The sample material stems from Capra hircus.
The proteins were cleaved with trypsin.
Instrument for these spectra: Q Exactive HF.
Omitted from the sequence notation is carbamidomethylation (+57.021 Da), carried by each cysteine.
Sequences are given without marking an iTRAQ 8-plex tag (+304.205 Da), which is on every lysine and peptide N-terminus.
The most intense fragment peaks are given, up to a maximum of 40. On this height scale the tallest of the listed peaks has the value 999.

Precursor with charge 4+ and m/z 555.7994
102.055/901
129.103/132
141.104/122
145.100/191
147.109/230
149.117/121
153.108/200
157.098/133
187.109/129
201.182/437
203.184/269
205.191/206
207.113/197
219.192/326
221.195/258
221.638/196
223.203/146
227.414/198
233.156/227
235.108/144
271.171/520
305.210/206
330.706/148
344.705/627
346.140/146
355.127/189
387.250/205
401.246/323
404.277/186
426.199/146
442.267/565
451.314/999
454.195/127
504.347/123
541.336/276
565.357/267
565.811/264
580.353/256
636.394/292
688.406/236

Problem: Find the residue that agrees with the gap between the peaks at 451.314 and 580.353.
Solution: The spacing of 129.039 matches glutamate (E), whose residue mass is 129.043.

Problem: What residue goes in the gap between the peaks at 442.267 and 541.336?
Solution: Between the peaks lies a gap of 99.069, matching valine (V), for which the residue mass is 99.068.

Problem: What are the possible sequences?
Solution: HVFIVDDFESFEK
Confidence: very strong

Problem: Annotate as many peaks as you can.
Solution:
102.055 E immonium
221.638 b1++
271.171 b2++
305.210 intact tag
344.705 b3++
401.246 b4++
442.267 b1
451.314 y1
541.336 b2
565.811 b7++
580.353 y2
688.406 b3